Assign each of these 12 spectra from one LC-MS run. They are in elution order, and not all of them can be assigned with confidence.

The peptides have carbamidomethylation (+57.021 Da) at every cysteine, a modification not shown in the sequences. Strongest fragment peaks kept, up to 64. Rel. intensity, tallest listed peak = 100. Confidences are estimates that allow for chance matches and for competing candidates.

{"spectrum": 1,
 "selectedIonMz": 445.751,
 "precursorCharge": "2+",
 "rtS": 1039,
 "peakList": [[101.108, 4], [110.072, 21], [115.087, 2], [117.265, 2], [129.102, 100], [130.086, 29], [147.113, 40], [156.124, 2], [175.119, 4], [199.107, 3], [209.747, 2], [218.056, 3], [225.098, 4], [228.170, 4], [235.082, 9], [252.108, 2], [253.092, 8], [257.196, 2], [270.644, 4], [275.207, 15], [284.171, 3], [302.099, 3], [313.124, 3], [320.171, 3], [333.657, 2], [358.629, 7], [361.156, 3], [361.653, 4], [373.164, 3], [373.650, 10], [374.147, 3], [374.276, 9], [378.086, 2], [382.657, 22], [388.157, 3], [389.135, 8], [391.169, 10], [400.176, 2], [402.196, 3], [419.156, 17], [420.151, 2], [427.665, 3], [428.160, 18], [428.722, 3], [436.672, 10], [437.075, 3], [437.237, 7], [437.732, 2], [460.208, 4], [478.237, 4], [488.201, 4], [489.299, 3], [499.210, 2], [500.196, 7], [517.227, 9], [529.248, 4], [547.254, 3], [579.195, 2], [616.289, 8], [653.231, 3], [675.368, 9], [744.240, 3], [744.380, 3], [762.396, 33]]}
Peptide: KSADDVKK, 0.99
PTMs: none
Matched intensity: 55%
Bonds covered: 6 of 7
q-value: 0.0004
Source protein: Parvalbumin alpha (PVALB, P20472)
Residues: 39-46
Order not shown by the fragments: A3-D4
Fragment matches: a1 at 101.108, y1-H2O at 129.102, y1-NH3 at 130.086, y1 at 147.113, b2-NH3 at 199.107, y2-H2O at 257.196, y2 at 275.207, int. ADD at 302.099, y3 at 374.276, b4 at 402.196, p-NH3^2 at 437.237, y4 at 489.299, b5-H2O at 499.210, b5-NH3 at 500.196, b5 at 517.227, b6 at 616.289, y6 at 675.368, b7 at 744.380, y7 at 762.396

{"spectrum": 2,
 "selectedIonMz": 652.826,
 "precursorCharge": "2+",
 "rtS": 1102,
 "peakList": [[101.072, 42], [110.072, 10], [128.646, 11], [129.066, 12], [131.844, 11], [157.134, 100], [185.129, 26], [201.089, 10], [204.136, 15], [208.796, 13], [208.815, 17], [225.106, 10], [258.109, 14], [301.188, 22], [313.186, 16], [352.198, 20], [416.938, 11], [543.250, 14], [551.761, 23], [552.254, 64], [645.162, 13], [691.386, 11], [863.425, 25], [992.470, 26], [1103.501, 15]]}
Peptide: AIQESNDTNKGK, 0.90
PTMs: none
Matched intensity: 66%
Bonds covered: 4 of 11
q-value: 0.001
Source protein: UPF0729 protein C18orf32 (C18orf32, Q8TCD1)
Residues: 40-51
Order not shown by the fragments: A1-I2, S5-K10, G11-K12
Fragment matches: Q immonium at 101.072, a2 at 157.134, b2 at 185.129, y2 at 204.136, int. QE at 258.109, b3 at 313.186, y10-H2O^2 at 551.761, y10-NH3^2 at 552.254, y8 at 863.425, y9 at 992.470, y10-NH3 at 1103.501

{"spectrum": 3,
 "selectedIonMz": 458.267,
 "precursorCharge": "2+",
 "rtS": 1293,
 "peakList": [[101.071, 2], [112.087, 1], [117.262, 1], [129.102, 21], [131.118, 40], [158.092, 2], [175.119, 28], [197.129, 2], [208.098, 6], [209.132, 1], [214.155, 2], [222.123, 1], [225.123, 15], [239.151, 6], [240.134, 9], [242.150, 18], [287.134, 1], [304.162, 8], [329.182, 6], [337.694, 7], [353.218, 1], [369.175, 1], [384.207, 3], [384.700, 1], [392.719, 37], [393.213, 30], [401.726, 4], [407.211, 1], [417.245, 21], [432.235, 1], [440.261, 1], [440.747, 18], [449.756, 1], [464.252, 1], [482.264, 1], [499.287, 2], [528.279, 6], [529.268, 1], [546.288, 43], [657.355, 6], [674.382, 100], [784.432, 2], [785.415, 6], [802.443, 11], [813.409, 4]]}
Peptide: LQKEIER, 0.99
PTMs: none
Matched intensity: 75%
Bonds covered: 6 of 6
Order not shown by the fragments: none
Fragment matches: Q immonium at 101.071, R-NH3 immonium at 112.087, y1-NH3 at 158.092, y1 at 175.119, a2 at 214.155, b2-NH3 at 225.123, b2 at 242.150, y2-NH3 at 287.134, y2 at 304.162, y5-NH3^2 at 329.182, y5^2 at 337.694, b3-NH3 at 353.218, y6-H2O^2 at 392.719, y6-NH3^2 at 393.213, y6^2 at 401.726, y3 at 417.245, p-NH3^2 at 449.756, b4-NH3 at 482.264, b4 at 499.287, y4-H2O at 528.279, y4 at 546.288, y5-NH3 at 657.355, y5 at 674.382, y6-H2O at 784.432, y6-NH3 at 785.415, y6 at 802.443

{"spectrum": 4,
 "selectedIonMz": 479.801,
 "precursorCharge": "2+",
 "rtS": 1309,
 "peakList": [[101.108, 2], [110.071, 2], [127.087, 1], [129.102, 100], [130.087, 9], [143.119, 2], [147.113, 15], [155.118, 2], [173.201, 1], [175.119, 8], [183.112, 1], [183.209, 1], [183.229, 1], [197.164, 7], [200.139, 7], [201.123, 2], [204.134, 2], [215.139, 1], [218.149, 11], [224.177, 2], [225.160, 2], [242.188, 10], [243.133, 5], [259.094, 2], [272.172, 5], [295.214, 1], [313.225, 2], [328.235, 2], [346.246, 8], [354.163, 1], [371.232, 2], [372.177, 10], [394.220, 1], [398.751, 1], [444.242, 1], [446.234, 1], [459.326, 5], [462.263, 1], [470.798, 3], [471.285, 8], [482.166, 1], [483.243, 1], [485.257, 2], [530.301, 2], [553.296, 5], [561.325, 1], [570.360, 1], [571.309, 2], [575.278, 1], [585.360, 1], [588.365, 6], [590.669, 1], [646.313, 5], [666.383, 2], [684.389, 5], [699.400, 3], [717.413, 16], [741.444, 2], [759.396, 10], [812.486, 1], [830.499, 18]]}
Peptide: KLEELKAK, 0.99
PTMs: none
Matched intensity: 74%
Bonds covered: 7 of 7
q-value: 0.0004
Order not shown by the fragments: none
Fragment matches: a1 at 101.108, y1-H2O at 129.102, y1-NH3 at 130.087, y1 at 147.113, y2-H2O at 200.139, y2-NH3 at 201.123, y2 at 218.149, b2-H2O at 224.177, b2-NH3 at 225.160, b2 at 242.188, int. LKA at 313.225, y3-H2O at 328.235, y3 at 346.246, int. LEE-H2O at 354.163, b3 at 371.232, int. LEE at 372.177, y4 at 459.326, p-H2O^2 at 470.798, p-NH3^2 at 471.285, b4-NH3 at 483.243, int. LEEL at 485.257, y5-H2O at 570.360, y5 at 588.365, y6-H2O at 699.400, y6 at 717.413, b6 at 741.444, b7 at 812.486, y7 at 830.499

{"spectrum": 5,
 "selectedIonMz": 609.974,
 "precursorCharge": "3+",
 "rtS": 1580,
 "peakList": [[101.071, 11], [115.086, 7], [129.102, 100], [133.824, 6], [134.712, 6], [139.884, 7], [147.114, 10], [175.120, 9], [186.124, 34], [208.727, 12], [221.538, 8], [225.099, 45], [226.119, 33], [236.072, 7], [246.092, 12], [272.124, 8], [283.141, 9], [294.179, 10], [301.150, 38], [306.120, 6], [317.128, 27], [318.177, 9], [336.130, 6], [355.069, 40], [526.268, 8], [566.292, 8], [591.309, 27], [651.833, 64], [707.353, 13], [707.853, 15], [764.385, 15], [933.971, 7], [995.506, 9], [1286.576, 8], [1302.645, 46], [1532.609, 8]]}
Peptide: GKDPQPVEEEKSISER, 0.90
PTMs: none
Matched intensity: 42%
Bonds covered: 5 of 15
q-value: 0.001
Source protein: Small integral membrane protein 12 (SMIM12, Q96EX1)
Residues: 37-52
Order not shown by the fragments: G1-K2, P4-Q5, P6-K11, S12-E15
Fragment matches: Q immonium at 101.071, y1 at 175.120, b2 at 186.124, b3-H2O at 283.141, b3 at 301.150, b5 at 526.268, y5 at 591.309, y11^2 at 651.833, y12-NH3^2 at 707.353, y12-NH3^2 13C at 707.853, y13^2 at 764.385, y11 at 1302.645

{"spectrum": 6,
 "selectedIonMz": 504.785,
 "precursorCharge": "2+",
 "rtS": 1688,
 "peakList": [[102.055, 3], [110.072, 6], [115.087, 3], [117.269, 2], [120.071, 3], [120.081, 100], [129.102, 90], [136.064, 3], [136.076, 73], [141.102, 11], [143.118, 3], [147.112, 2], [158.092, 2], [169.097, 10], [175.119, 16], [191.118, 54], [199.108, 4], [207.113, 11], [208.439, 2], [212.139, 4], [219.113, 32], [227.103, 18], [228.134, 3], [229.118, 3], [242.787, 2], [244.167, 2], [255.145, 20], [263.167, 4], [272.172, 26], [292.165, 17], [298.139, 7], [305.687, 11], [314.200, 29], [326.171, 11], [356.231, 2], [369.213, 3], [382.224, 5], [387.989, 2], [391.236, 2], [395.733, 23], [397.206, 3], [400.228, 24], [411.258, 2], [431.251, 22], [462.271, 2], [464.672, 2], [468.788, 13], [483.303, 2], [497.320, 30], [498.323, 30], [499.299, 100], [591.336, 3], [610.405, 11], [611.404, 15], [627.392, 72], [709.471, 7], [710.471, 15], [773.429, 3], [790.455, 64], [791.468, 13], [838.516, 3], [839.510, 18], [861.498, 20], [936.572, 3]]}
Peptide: FAYKVQPR, 0.99
PTMs: none
Matched intensity: 65%
Bonds covered: 7 of 7
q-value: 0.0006
Source protein: Mitochondrial pyruvate carrier 1 (MPC1, Q9Y5U8)
Residues: 69-76
Order not shown by the fragments: none
Fragment matches: F immonium at 120.081, Y immonium at 136.076, y1-NH3 at 158.092, y1 at 175.119, a2 at 191.118, b2 at 219.113, int. VQ at 228.134, y2-NH3 at 255.145, y2 at 272.172, int. YK at 292.165, y5-NH3^2 at 305.687, y5^2 at 314.200, int. KVQ at 356.231, int. YKV at 391.236, y6^2 at 395.733, y3 at 400.228, y7^2 at 431.251, int. AYKV at 462.271, y4 at 499.299, b5-H2O at 591.336, y5 at 627.392, y6-NH3 at 773.429, y6 at 790.455, y7 at 861.498
Likely also present: APEVLPKPR [z=2] - b2 at 169.097, b3 at 298.139, b4 at 397.206, y4 at 497.320, y5 at 610.405, y6 at 709.471, y7 at 838.516

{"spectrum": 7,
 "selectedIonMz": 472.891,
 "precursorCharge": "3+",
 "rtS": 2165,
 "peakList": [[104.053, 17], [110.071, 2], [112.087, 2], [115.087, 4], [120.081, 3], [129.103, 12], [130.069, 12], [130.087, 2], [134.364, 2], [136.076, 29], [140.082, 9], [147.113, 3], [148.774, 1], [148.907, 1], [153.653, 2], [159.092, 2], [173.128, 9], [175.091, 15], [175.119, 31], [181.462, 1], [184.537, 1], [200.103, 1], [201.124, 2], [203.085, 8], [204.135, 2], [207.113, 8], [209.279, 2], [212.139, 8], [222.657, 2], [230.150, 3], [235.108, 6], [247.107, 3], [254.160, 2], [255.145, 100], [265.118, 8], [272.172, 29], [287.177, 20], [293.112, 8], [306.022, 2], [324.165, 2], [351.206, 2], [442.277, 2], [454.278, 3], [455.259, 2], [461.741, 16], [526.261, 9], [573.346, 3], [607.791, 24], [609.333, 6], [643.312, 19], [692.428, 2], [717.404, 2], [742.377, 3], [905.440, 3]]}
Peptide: MAYEYADERLR, 0.99
PTMs: none
Matched intensity: 49%
Bonds covered: 7 of 10
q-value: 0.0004
Source protein: Small ribosomal subunit protein uS14m (MRPS14, O60783)
Residues: 43-53
Order not shown by the fragments: Y5-D7, R9-L10
Fragment matches: M immonium at 104.053, R-NH3 immonium at 112.087, Y immonium at 136.076, a2 at 175.091, y1 at 175.119, b2 at 203.085, int. AY-CO at 207.113, y3^2 at 222.657, int. AY at 235.108, int. YE-CO at 265.118, y4^2 at 287.177, int. YE at 293.112, y7^2 at 461.741, y8^2 at 526.261, y4 at 573.346, y9^2 at 607.791, y10^2 at 643.312, y6-NH3 at 742.377, y7-NH3 at 905.440

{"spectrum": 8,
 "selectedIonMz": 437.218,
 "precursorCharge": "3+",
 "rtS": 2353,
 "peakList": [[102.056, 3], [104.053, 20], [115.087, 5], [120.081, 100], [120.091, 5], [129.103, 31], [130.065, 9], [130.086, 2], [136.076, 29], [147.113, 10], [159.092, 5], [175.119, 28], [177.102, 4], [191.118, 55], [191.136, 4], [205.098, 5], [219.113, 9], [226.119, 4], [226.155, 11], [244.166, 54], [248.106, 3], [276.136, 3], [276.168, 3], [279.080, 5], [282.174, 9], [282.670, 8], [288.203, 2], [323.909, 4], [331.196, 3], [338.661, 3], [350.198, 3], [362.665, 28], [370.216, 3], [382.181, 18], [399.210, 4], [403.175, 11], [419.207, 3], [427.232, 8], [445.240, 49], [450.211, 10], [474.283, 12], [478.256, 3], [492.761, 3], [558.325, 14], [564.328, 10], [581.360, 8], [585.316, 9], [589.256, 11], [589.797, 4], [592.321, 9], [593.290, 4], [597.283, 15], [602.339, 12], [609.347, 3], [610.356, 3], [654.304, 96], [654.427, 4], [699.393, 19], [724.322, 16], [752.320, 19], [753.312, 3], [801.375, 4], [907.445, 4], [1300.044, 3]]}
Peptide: MDRWYLGGSPK, 0.99
PTMs: none
Matched intensity: 35%
Bonds covered: 8 of 10
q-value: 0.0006
Source protein: Isoform 2 of Sodium/potassium-transporting ATPase subunit gamma (FXYD2, P54710-2)
Residues: 1-11
Order not shown by the fragments: D2-R3
Fragment matches: M immonium at 104.053, y1-H2O at 129.103, y1-NH3 at 130.086, Y immonium at 136.076, y1 at 147.113, W immonium at 159.092, y2-H2O at 226.155, y2 at 244.166, y3 at 331.196, b3 at 403.175, y5-H2O at 427.232, y5 at 445.240, y6 at 558.325, b4 at 589.256, y10^2 at 589.797, a5 at 724.322, b5 at 752.320

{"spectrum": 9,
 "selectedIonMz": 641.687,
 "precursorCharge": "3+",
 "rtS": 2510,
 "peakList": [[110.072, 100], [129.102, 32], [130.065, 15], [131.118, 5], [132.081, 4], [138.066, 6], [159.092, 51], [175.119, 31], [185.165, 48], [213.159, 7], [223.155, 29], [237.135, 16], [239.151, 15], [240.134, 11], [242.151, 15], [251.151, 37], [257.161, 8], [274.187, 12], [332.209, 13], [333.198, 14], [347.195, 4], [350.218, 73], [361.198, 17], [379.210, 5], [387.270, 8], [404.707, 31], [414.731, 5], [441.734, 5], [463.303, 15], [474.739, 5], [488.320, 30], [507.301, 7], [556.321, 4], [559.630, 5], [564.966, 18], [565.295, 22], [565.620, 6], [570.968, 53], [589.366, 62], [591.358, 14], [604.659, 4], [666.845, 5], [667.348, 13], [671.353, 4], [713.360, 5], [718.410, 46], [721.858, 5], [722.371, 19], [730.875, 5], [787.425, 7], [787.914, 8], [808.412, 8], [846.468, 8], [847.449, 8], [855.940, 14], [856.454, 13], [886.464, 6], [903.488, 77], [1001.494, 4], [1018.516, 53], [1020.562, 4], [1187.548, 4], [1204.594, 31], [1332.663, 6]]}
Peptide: LVHLQKWDGQETTLVR, 0.99
PTMs: none
Matched intensity: 76%
Bonds covered: 14 of 15
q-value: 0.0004
Source protein: Fatty acid-binding protein, heart (FABP3, P05413)
Residues: 92-107
Order not shown by the fragments: L1-V2
Fragment matches: H immonium at 110.072, W immonium at 159.092, y1 at 175.119, a2 at 185.165, b2 at 213.159, int. HL-CO at 223.155, int. VH at 237.135, int. LQ at 242.151, int. HL at 251.151, y2-NH3 at 257.161, y2 at 274.187, b3-H2O at 332.209, b3 at 350.218, int. HLQ at 379.210, y3 at 387.270, y7-H2O^2 at 414.731, b4 at 463.303, y4 at 488.320, int. HLQK at 507.301, int. LQKW at 556.321, y14^3 at 570.968, y5 at 589.366, b5 at 591.358, y11^2 at 666.845, y6 at 718.410, y12-NH3^2 at 722.371, y12^2 at 730.875, y13^2 at 787.425, y7 at 846.468, y14^2 at 855.940, y8-NH3 at 886.464, y8 at 903.488, y9-NH3 at 1001.494, y9 at 1018.516, b8 at 1020.562, y10 at 1204.594

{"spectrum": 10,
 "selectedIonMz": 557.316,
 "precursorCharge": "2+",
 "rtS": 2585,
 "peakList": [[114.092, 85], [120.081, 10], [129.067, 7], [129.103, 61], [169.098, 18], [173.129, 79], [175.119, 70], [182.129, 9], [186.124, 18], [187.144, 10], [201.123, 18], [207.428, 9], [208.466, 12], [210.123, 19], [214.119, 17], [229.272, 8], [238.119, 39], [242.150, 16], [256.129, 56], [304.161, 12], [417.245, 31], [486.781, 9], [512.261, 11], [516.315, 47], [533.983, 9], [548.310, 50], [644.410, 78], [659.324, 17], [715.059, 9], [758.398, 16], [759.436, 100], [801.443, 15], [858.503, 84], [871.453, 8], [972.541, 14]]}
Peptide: not identified

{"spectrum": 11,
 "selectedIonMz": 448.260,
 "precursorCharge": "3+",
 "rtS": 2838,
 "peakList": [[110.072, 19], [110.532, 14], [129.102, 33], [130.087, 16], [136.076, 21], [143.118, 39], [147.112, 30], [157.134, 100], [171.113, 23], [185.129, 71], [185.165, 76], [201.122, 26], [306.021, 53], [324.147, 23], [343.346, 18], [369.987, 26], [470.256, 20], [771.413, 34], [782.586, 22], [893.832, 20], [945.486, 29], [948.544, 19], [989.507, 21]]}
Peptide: no reliable match

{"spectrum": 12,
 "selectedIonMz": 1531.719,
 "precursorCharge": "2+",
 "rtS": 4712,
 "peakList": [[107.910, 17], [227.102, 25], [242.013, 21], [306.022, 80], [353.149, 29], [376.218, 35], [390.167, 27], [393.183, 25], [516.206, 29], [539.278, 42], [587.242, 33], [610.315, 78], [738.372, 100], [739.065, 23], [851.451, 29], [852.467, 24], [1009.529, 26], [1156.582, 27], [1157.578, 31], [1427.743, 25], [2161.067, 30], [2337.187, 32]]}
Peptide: SGPEYASFFAVM(+15.99)GASAAM(+15.99)VFSALGAAYGTAK, 0.60
Fragment matches: int. PE at 227.102, b4-H2O at 353.149, y4 at 376.218, b5-H2O at 516.206, y5 at 539.278, b6-H2O at 587.242, y6 at 610.315, y8 at 738.372, y9 at 851.451, y11 at 1009.529, y12 at 1156.582, y12 13C at 1157.578

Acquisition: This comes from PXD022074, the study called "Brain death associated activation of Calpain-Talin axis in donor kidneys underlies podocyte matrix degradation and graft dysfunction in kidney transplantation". The sample under study is from Homo sapiens. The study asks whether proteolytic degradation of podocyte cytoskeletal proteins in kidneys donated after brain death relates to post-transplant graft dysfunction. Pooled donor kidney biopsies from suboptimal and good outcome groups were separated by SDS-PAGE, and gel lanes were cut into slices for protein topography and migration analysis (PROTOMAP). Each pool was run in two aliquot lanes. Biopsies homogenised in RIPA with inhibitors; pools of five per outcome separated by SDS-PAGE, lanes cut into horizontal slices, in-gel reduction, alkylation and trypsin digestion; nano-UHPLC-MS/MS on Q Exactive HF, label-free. Conditions of this sample: run type: fraction series; material: kidney cortex biopsy, pooled; fraction: gel slice 23. The digesting enzyme was trypsin. Instrument for these spectra: Q Exactive HF.